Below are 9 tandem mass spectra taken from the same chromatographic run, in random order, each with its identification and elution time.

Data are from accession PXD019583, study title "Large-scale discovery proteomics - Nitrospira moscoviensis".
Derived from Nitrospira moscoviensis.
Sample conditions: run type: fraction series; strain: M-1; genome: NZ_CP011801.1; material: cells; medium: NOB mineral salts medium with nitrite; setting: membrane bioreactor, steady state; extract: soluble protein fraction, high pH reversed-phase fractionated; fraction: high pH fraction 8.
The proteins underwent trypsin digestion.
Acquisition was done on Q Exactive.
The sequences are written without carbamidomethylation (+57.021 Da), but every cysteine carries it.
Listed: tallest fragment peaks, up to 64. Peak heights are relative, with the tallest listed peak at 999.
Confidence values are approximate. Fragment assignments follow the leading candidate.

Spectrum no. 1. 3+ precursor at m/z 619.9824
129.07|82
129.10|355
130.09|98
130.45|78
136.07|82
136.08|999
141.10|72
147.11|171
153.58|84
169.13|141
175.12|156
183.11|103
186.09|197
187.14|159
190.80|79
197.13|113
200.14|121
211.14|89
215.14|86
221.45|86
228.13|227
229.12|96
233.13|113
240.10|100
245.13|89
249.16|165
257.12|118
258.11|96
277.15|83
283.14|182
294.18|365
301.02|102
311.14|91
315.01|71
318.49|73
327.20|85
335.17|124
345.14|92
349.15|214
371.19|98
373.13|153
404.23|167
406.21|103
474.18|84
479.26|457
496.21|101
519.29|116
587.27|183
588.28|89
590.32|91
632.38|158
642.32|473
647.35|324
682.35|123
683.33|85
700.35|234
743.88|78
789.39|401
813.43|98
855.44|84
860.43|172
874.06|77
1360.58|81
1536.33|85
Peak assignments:
- y1 +K, 147.11
- y2 +F, 294.18
- y4 +GQ, 479.26
- y5 +Y, 642.32
- y6 +F, 789.39
- y7 +A, 860.43
- b2 +LT, 215.14
- b5 +DQE, 587.27
- b6 +L, 700.35
- b7 +L, 813.43
- y1-H2O, 129.10
- y1-NH3, 130.09
- y2-NH3, 277.15
- y3-H2O, 404.23
- b2-H2O, 197.13
- a2, 187.14
- int(NA), 186.09
- int(LN-CO), 200.14
- int(LN), 228.13
- int(QE-H2O), 240.10
- int(NAA), 257.12
- int(QE), 258.11
- int(FY-CO), 283.14
- int(FY), 311.14
- int(TDQ), 345.14
- int(YGQ), 349.15
- int(QEL), 371.19
- int(DQE), 373.13
- int(TDQE), 474.18
- int(FYGQ), 496.21
- imm(Y), 136.08
Candidate sequences:
1. LTDQELLNAAFYGQFK 99%
Eluted at 98.1 min

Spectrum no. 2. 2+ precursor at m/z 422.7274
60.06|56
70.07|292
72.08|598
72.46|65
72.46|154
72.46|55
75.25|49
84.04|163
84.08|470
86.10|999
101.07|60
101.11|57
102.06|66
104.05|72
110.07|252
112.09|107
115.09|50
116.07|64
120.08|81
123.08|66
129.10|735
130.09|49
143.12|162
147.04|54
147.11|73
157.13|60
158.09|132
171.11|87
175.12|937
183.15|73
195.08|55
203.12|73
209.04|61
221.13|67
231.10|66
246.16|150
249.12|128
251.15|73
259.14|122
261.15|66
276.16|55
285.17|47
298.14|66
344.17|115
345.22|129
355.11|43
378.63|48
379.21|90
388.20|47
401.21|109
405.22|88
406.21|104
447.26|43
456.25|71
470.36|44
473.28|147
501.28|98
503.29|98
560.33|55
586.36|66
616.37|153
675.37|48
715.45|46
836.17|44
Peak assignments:
- y1 +R, 175.12
- y2 +A, 246.16
- y3 +V, 345.22
- y4 +Q, 473.28
- y5 +L, 586.36
- y1-NH3, 158.09
- y4-NH3, 456.25
- y5-NH3++, 285.17
- a1, 102.06
- a2, 231.10
- imm(V), 72.08
- imm(E-H2O), 84.04
- imm(L/I), 86.10
- imm(Q), 101.07
- imm(R-NH3), 112.09
Candidate sequences:
1. EELQVAR 99%
Eluted at 16.9 min

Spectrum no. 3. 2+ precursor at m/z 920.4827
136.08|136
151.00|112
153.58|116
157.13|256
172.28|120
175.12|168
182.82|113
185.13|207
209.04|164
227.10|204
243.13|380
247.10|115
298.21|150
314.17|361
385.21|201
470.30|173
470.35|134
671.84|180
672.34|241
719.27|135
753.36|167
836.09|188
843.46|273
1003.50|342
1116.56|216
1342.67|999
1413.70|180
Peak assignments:
- y1 +R, 175.12
- y8, 843.46
- y9 +C, 1003.50
- y10 +L, 1116.56
- y12 +PE, 1342.67
- y12++, 671.84
- y13 +A, 1413.70
- b2 +AI, 185.13
- b3 +L, 298.21
- a2, 157.13
- int(PE), 227.10
- int(LE), 243.13
- int(LEA), 314.17
- y12++ isotope, 672.34
Candidate sequences:
1. AILEAPELCGQAEVLAR 99%
Eluted at 75.2 min

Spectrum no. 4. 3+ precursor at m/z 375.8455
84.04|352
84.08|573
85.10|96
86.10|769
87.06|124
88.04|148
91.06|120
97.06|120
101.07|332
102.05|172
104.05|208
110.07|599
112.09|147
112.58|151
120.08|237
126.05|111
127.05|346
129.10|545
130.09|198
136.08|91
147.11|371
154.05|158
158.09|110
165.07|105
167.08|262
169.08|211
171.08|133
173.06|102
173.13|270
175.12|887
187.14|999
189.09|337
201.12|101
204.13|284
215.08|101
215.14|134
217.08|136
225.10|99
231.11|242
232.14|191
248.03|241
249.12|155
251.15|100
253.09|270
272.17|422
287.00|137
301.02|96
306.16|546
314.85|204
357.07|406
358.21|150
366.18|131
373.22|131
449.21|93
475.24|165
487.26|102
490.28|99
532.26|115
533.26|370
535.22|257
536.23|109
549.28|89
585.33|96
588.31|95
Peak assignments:
- y1 +R, 175.12
- y2 +P, 272.17
- y3 +T, 373.22
- y4 +N, 487.26
- y5 +T, 588.31
- b2 +GD, 173.06
- y1-NH3, 158.09
- int(DHL), 366.18
- imm(L/I), 86.10
- imm(N), 87.06
- imm(D), 88.04
- imm(H), 110.07
- imm(R-NH3), 112.09
Candidate sequences:
1. GDDHLTNTPR 99%
Eluted at 10.8 min

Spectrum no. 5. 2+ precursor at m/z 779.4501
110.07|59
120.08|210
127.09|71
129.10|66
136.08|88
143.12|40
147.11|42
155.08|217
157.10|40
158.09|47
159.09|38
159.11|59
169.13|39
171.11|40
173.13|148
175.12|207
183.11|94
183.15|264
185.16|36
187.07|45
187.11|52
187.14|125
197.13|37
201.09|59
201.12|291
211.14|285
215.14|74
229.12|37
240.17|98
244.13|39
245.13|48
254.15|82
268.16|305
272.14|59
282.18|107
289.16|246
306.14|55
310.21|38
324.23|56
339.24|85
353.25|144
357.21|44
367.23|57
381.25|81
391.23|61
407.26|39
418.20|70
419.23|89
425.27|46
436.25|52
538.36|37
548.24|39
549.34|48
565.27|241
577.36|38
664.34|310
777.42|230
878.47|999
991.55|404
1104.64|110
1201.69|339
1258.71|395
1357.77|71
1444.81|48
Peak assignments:
- y1 +R, 175.12
- y2 +N, 289.16
- y3 +E, 418.20
- y4 +F, 565.27
- y5 +V, 664.34
- y6 +L, 777.42
- y7 +T, 878.47
- y8 +I, 991.55
- y9 +L, 1104.64
- y10 +P, 1201.69
- y11 +G, 1258.71
- y12 +V, 1357.77
- y13 +S, 1444.81
- b2 +IS, 201.12
- b4 +VG, 357.21
- y1-NH3, 158.09
- y2-NH3, 272.14
- y4-NH3, 548.24
- b2-H2O, 183.11
- b3-H2O, 282.18
- b5-H2O, 436.25
- b6-H2O, 549.34
- a2, 173.13
- int(GP-CO), 127.09
- int(VG-CO), 129.10
- int(GP), 155.08
- int(VG), 157.10
- int(SV-CO), 159.11
- int(PL-CO), 183.15
- int(SV), 187.11
- int(IT-CO), 187.14
- int(IT-H2O), 197.13
- int(PL), 211.14
- int(IT), 215.14
- int(SVG), 244.13
- int(VGP), 254.15
- int(GPL), 268.16
- int(PLI), 324.23
- int(VGPL), 367.23
- int(GPLI), 381.25
- int(PLIT), 425.27
- int(PLITL), 538.36
- imm(F), 120.08
Candidate sequences:
1. ISVGPLITLVFENR 99%
Eluted at 102.4 min

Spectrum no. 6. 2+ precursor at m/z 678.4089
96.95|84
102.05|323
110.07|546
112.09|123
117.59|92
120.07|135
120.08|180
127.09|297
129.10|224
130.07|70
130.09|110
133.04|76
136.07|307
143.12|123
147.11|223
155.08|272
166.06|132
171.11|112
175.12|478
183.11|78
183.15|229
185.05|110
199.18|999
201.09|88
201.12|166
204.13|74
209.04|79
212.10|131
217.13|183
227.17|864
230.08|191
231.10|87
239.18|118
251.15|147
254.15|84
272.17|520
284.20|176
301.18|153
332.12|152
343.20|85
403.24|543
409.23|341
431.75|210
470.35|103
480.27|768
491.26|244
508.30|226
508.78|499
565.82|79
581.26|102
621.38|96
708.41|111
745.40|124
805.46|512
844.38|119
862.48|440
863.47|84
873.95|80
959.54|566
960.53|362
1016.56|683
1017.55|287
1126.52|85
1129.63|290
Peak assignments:
- y1 +R, 175.12
- y2 +P, 272.17
- y3 +H, 409.23
- y4 +V, 508.30
- y5 +L, 621.38
- y6 +S, 708.41
- y7 +P, 805.46
- y7++, 403.24
- y8 +G, 862.48
- y8++, 431.75
- y9 +P, 959.54
- y9++, 480.27
- y10 +G, 1016.56
- y10++, 508.78
- y11 +L, 1129.63
- b2 +LL, 227.17
- a2, 199.18
- int(GP-CO), 127.09
- int(LG-CO), 143.12
- int(GP), 155.08
- int(LG), 171.11
- int(SL-H2O), 183.11
- int(SL), 201.12
- int(GPG), 212.10
- int(LLG), 284.20
- imm(H), 110.07
- imm(R-NH3), 112.09
Candidate sequences:
1. LLLGPGPSLVHPR 99%
Eluted at 52.7 min

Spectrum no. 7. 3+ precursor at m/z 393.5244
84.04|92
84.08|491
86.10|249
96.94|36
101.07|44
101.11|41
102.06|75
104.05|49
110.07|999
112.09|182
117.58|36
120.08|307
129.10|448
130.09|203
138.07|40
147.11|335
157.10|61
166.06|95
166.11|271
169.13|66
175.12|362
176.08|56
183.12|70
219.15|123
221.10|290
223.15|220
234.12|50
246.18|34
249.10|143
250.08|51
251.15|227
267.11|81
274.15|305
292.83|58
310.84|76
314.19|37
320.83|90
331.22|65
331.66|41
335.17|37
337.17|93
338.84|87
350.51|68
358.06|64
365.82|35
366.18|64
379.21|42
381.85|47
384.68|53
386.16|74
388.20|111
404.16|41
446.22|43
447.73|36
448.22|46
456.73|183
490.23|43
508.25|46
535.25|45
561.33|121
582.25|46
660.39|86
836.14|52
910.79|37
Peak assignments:
- y1 +R, 175.12
- y2 +R, 331.22
- y2++, 166.11
- y4++ +TD, 274.15
- y5++ +D, 331.66
- y6++ +L, 388.20
- y7++ +H, 456.73
- y8+++ +H, 350.51
- b2 +EH, 267.11
- b3 +H, 404.16
- y2-NH3, 314.19
- y7-H2O++, 447.73
- y7-NH3++, 448.22
- b2-H2O, 249.10
- b3-H2O, 386.16
- a1, 102.06
- int(HLD), 366.18
- imm(E-H2O), 84.04
- imm(L/I), 86.10
- imm(H), 110.07
- imm(R-NH3), 112.09
Candidate sequences:
1. EHHLDTDRR 99%
Eluted at 3.6 min

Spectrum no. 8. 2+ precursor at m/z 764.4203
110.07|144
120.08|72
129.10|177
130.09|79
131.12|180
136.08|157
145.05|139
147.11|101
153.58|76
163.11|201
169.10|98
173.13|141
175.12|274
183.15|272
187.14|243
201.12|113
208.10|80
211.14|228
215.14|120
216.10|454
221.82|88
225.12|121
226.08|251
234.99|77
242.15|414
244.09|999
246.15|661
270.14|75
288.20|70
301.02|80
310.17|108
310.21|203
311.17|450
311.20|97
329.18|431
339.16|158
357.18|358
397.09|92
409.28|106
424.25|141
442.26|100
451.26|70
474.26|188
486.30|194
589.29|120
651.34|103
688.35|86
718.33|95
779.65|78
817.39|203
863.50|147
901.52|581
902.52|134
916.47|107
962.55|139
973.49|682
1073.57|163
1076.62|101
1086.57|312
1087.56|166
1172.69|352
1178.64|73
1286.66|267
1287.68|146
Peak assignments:
- y1 +R, 175.12
- y2 +A, 246.15
- y4 +ID, 474.26
- y5 +D, 589.29
- y6 +E, 718.33
- y7 +V, 817.39
- y8 +V, 916.47
- y9 +G, 973.49
- y10 +I, 1086.57
- b2 +IQ, 242.15
- b3 +S, 329.18
- b4 +L, 442.26
- b2-NH3, 225.12
- b3-H2O, 311.17
- b4-H2O, 424.25
Candidate sequences:
1. IQSLIGVVEDIDAR 99%
Eluted at 88.0 min

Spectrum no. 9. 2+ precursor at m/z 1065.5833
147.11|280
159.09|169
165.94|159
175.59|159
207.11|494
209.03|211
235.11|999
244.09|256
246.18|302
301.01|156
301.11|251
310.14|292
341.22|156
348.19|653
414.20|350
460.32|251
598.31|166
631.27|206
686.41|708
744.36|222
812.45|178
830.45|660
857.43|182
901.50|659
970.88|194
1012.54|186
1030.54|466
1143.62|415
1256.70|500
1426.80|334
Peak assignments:
- y1 +K, 147.11
- y2 +V, 246.18
- y4 +TI, 460.32
- y6 +PE, 686.41
- y8 +GS, 830.45
- y9 +A, 901.50
- y10 +E, 1030.54
- y11 +L, 1143.62
- y12 +I, 1256.70
- y14 +GL, 1426.80
- b2 +AY, 235.11
- b3 +I, 348.19
- y8-H2O, 812.45
- b7-NH3, 744.36
- b8-NH3, 857.43
- a2, 207.11
- int(NE), 244.09
- int(NEG), 301.11
- int(INEG), 414.20
Candidate sequences:
1. AYIINEGLILEAGSPETIVK 99%
Eluted at 92.5 min